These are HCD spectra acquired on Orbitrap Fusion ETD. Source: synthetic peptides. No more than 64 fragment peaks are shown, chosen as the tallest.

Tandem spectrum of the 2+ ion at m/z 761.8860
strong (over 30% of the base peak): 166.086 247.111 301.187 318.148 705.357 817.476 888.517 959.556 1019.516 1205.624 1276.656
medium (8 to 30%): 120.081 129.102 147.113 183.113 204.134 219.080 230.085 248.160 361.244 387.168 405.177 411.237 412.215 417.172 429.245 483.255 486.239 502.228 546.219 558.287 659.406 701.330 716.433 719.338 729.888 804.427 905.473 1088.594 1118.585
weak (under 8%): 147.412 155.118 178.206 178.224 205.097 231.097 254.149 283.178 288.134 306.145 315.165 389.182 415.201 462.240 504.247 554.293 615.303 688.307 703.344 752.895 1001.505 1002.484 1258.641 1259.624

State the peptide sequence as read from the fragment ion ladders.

Precursor at m/z 761.8860 and 2+, hence neutral mass 1521.757 Da.

From a start of water plus a proton (19.018), the y ions read from the C-terminal end:
y1 147.113: +128.095 = K
y2 204.134: +57.021 = G
y3 301.187: +97.053 = P
y4 429.245: +128.058 = Q
y5 558.287: +129.042 = E
y6 705.357: +147.070 = F
y7 804.427: +99.070 = V
y8 905.473: +101.046 = T
y9 1019.516: +114.043 = N
y10 1118.585: +99.069 = V
y11 1205.624: +87.039 = S
y12 1276.656: +71.032 = A
Going from the last y ion to the whole peptide (MH+): 246.11 = a gap that fits M(+15.99) + V (order open)

b series, read from the N-terminus, starting from a proton (1.007):
b2 247.111: +246.104 = a gap that fits M(+15.99) + V (order open)
b3 318.148: +71.037 = A
b4 405.177: +87.029 = S
b5 504.247: +99.070 = V
b7 719.338: +215.091 = a gap that fits N + T, or Q + S (order open)

These steps get as far as (246.104 Da)ASVNTVFEQPGK, leaving the gaps open.

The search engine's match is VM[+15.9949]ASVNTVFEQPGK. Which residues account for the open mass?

246.104 Da is VM[+15.9949], whose residues add up to 246.104.
The peptide's calculated mass is 1521.750 Da.

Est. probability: 99%
Identified fragments: 147.113 is y1, 204.134 is y2, 301.187 is y3, 429.245 is y4, 558.287 is y5, 705.357 is y6, 804.427 is y7, 905.473 is y8, 1019.516 is y9, 1118.585 is y10, 1205.624 is y11, 1276.656 is y12, 247.111 is b2, 318.148 is b3, 405.177 is b4, 504.247 is b5, 719.338 is b7, 129.102 is y1-H2O, 283.178 is y3-H2O, 411.237 is y4-H2O, 412.215 is y4-NH3, 1001.505 is y9-H2O, 1002.484 is y9-NH3, 1258.641 is y12-H2O, 1259.624 is y12-NH3, 703.344 is y13-H2O++, 183.113 is b2-CH4SO, 254.149 is b3-CH4SO, 387.168 is b4-H2O, 486.239 is b5-H2O, 554.293 is b6-CH4SO, 701.330 is b7-H2O, 729.888 is parent-CH4SO++, 219.080 is int M[+15.9949]A, 315.165 is int VNT, 462.240 is int NTVF, 502.228 is int FEQP, 120.081 is Imm-F